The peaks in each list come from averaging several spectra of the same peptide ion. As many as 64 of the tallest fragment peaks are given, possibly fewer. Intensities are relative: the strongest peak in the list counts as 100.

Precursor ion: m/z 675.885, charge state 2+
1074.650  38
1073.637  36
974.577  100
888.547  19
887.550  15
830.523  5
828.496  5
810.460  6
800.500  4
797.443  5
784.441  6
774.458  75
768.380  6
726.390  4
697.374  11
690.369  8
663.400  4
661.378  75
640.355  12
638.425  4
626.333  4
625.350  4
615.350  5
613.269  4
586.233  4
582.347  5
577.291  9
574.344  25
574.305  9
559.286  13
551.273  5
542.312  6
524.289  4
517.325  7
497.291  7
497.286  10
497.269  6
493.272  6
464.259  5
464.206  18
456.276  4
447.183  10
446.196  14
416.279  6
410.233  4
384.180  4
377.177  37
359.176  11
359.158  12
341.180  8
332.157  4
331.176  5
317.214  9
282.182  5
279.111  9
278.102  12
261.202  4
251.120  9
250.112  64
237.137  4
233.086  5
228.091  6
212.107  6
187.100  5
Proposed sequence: NYVSLLSGTVGLK
Chance of being right: 99%
Matched intensity: 68%
Interpreted peaks:
a2+	250.112
a2+ 13C	251.120
y3+	317.214
b3-H2O+	359.158
b3+	377.177
y4+	416.279
b4-H2O+	446.196
b4-NH3+	447.183
b4+	464.206
y5+	517.325
b5-H2O+	559.286
y6+	574.344
b5+	577.291
y7+	661.378
b6+	690.369
y8+	774.458
y9+	887.550
y10+	974.577
y11+	1073.637
y11+ 13C	1074.650

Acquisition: The biological source of the sample is Zea mays. Peptide fragmentation: CID.